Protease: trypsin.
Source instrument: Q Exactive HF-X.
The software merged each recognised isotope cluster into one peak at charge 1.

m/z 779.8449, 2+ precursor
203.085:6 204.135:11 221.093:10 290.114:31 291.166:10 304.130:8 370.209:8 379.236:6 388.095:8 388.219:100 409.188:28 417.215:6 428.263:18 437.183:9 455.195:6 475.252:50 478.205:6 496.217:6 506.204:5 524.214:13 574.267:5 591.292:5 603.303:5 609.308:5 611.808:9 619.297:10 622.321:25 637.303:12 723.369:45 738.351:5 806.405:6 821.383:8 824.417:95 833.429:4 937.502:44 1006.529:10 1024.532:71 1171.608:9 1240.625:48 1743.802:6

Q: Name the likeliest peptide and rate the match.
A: GYS(ph)FSLTTFSPSGK
ID confidence: 99%
Could also be: none in contention

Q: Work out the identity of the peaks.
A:
388.219,y4
824.417,y8
1024.532,y10
475.252,y5
1240.625,y12-H3PO4
723.369,y7
937.502,y9
290.114,b3-H3PO4
622.321,y6
524.214,b5-H3PO4
637.303,b6-H3PO4
204.135,y2
221.093,b2
291.166,y3
1006.529,y10-H2O
437.183,b4-H3PO4
1171.608,y11
370.209,y4-H2O
388.095,b3
806.405,y8-H2O
738.351,b7-H3PO4

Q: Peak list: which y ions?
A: y2, y3, y4, y5, y6, y7, y8, y9, y10 and y11.

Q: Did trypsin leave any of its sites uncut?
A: None present.

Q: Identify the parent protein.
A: Proteasome subunit alpha type-2 (PSMA2, P25787), residues 5 to 18.